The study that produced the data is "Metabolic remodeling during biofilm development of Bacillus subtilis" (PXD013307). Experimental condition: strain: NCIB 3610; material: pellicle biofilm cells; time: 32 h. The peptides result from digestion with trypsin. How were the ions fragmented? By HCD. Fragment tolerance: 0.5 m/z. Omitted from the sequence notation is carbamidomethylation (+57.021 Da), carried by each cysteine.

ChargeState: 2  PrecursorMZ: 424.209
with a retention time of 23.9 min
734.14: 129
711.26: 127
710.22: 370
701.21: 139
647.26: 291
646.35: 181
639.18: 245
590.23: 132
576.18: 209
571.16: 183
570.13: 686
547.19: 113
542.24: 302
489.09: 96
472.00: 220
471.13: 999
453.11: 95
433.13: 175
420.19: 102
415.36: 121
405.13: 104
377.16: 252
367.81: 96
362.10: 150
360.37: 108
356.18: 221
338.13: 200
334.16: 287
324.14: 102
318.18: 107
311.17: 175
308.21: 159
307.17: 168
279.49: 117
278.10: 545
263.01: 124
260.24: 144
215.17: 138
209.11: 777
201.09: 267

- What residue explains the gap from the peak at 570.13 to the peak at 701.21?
  The separation is 131.08, consistent with methionine (M) at residue mass 131.04.

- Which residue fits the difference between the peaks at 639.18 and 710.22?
  The match is alanine (A): gap 71.04, residue mass 71.04.

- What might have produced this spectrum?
  1. HAFDVMK (prob. 99%)

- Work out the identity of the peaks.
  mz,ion
209.11,b2
278.10,y2
338.13,b3-H2O
356.18,b3
377.16,y3
415.36,prec-H2O^2
453.11,b4-H2O
471.13,b4
472.00,b4 isotope
570.13,b5
571.16,b5 isotope
639.18,y5
701.21,b6
710.22,y6
711.26,y6 isotope

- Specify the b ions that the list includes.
  b2, b3, b4, b5 and b6.

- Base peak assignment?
  That peak, m/z 471.13, is b4: the first 4 residues (HAFD), charge 1+.

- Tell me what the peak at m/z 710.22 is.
  m/z 710.22 is labelled y6, which refers to the last 6 residues (AFDVMK), charge 1+.